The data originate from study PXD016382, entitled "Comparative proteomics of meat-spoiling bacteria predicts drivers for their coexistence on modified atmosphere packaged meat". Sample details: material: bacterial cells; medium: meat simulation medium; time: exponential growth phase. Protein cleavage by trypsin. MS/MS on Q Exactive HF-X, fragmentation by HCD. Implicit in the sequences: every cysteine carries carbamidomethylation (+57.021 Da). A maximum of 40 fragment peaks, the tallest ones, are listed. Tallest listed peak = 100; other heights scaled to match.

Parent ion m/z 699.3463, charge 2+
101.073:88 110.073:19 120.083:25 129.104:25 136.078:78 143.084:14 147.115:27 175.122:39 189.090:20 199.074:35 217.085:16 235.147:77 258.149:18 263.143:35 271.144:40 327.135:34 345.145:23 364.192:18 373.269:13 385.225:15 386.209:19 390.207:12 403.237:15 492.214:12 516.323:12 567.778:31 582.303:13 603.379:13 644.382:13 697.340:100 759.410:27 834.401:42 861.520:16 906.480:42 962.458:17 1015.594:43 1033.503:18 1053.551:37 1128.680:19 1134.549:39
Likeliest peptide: DTQFFDQIQQK (confidence 99%)
PTMs: none
Formula: C62H92N16O21
Calculated mass: 1396.6623 Da
Share of listed intensity explained: 43%
Bonds covered: 8 of 10
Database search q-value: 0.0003
From protein: DNA primase (dnaG, A0A2X0PY11)
Species: Brochothrix thermosphacta
Residues the ladder does not order: D1-T2
Annotated peaks:
m/z 101.07: immonium Q
m/z 120.08: immonium F
m/z 129.10: y1-H2O
m/z 147.12: y1
m/z 189.09: a2
m/z 199.07: b2-H2O
m/z 217.09: b2
m/z 258.15: y2-NH3
m/z 327.14: b3-H2O
m/z 345.15: b3
m/z 385.23: y3-H2O
m/z 386.21: y3-NH3
m/z 403.24: y3
m/z 492.21: b4
m/z 516.32: y4
m/z 582.30: y9-H2O++
m/z 644.38: y5
m/z 759.41: y6
m/z 906.48: y7
m/z 1053.55: y8
Probable co-eluting peptide: AAQLGQQVTLIEK/2 at m/z 699.91, with b2 143.08, b3 271.14, y5 603.38, y9 1015.59, y10 1128.68